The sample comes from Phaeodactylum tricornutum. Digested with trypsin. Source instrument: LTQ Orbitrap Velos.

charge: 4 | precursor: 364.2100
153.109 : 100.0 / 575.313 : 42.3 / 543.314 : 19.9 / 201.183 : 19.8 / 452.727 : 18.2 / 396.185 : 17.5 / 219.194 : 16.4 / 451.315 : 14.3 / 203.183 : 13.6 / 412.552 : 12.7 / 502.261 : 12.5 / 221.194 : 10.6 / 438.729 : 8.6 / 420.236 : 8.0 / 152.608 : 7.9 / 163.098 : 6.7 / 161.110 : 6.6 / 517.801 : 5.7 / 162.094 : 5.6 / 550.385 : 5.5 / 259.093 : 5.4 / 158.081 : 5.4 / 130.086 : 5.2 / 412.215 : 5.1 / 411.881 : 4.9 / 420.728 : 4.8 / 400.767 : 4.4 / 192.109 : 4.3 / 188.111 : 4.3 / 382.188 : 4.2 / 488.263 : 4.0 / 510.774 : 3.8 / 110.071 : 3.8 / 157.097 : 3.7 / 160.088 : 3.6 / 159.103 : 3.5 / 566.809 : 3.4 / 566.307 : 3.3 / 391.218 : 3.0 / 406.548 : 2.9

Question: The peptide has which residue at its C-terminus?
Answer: K, lysine.

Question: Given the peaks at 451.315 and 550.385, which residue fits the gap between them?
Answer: It works out to 99.070, which fits valine (V) (residue mass 99.068).

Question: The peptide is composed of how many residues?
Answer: 7 residues.

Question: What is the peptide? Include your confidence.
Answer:
1) (+304.21)-DSM(+15.99)HLVK(+304.21), probability 98%

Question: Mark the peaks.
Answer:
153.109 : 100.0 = ? / 575.313 : 42.3 = ? / 543.314 : 19.9 = ? / 201.183 : 19.8 = ? / 452.727 : 18.2 = b5^2 / 396.185 : 17.5 = b4^2 / 219.194 : 16.4 = ? / 451.315 : 14.3 = y1 / 203.183 : 13.6 = ? / 412.552 : 12.7 = ? / 502.261 : 12.5 = b6^2 / 221.194 : 10.6 = ? / 438.729 : 8.6 = ? / 420.236 : 8.0 = b1 / 152.608 : 7.9 = ? / 163.098 : 6.7 = ? / 161.110 : 6.6 = ? / 517.801 : 5.7 = y6^2 / 162.094 : 5.6 = ? / 550.385 : 5.5 = y2 / 259.093 : 5.4 = ? / 158.081 : 5.4 = ? / 130.086 : 5.2 = ? / 412.215 : 5.1 = ? / 411.881 : 4.9 = ? / 420.728 : 4.8 = ? / 400.767 : 4.4 = y4^2 / 192.109 : 4.3 = ? / 188.111 : 4.3 = ? / 382.188 : 4.2 = ? / 488.263 : 4.0 = ? / 510.774 : 3.8 = ? / 110.071 : 3.8 = imm. H / 157.097 : 3.7 = ? / 160.088 : 3.6 = ? / 159.103 : 3.5 = ? / 566.809 : 3.4 = ? / 566.307 : 3.3 = ? / 391.218 : 3.0 = ? / 406.548 : 2.9 = ?

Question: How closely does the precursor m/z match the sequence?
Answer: The calculated m/z comes out at 364.2128, for an error of -7.6 ppm.